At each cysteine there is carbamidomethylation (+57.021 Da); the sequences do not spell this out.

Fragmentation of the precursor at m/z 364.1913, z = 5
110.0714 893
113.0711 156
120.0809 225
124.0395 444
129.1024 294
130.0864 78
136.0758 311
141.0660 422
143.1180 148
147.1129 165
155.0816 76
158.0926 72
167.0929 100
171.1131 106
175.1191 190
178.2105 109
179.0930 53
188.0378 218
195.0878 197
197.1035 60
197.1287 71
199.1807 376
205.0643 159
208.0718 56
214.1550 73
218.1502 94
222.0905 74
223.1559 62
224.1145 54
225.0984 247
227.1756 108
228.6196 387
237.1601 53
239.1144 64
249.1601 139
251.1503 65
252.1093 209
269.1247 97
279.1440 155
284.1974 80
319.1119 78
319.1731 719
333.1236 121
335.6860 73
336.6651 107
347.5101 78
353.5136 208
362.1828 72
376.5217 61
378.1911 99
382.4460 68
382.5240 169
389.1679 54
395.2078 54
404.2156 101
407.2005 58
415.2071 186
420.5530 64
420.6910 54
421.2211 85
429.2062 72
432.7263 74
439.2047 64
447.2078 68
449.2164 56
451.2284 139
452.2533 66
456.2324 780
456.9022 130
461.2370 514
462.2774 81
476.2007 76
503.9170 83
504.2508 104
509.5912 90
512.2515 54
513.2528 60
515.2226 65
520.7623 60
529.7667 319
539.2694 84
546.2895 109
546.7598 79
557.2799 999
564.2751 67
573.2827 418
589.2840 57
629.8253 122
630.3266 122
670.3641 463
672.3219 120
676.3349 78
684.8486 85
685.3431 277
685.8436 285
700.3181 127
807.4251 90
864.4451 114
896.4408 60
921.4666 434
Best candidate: ILGM(ox)QLSHGGHLTHGSR - confident
Mods: oxidation on M4
Elemental formula: C76H125N27O23S
Monoisotopic mass: 1815.9162 Da
Matched intensity: 64%
Precursor neutral mass: 1815.920 Da
Assigned peaks: imm H = 110.0714, internal-LG-CO = 143.1180, y1-NH3 = 158.0926, internal-HG-CO = 167.0929, internal-LG = 171.1131, y1 = 175.1191, internal-HG = 195.0878, internal-SH-CO = 197.1035, a2 = 199.1807, internal-GM(ox) = 205.0643, internal-HL-CO = 223.1559, internal-SH = 225.0984, b2 = 227.1756, y4^2 = 228.6196, internal-TH = 239.1144, internal-HL = 251.1503, internal-HGG = 252.1093, y5^2 = 279.1440, b3 = 284.1974, y3 = 319.1731, internal-GM(ox)Q = 333.1236, y6^2 = 335.6860, y10^3 = 353.5136, y11^3 = 382.5240, internal-HGGH = 389.1679, y7-H2O^2 = 395.2078, y7^2 = 404.2156, y8^2 = 432.7263, y4-NH3 = 439.2047, y4 = 456.2324, y9^2 = 461.2370, y10-H2O^2 = 520.7623, y10^2 = 529.7667, y5-H2O = 539.2694, y5 = 557.2799, y11-H2O^2 = 564.2751, y11^2 = 573.2827, y12^2 = 629.8253, y12^2 M+1 = 630.3266, y6 = 670.3641, y13-H2O^2 = 684.8486, y13-NH3^2 = 685.3431, y13-NH3^2 M+1 = 685.8436, y7 = 807.4251, y8 = 864.4451, y9 = 921.4666

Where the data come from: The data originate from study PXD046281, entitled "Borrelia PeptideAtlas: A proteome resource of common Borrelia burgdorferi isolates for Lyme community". Sample from Borreliella burgdorferi. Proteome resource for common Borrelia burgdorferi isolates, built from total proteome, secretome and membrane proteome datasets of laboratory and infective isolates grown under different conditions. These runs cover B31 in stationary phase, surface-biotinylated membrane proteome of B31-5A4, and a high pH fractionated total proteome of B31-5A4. Conditions of this sample: run type: fraction series; strain: B31-5A4; extract: total proteome, high pH reversed-phase fractionation; fraction: fraction 3.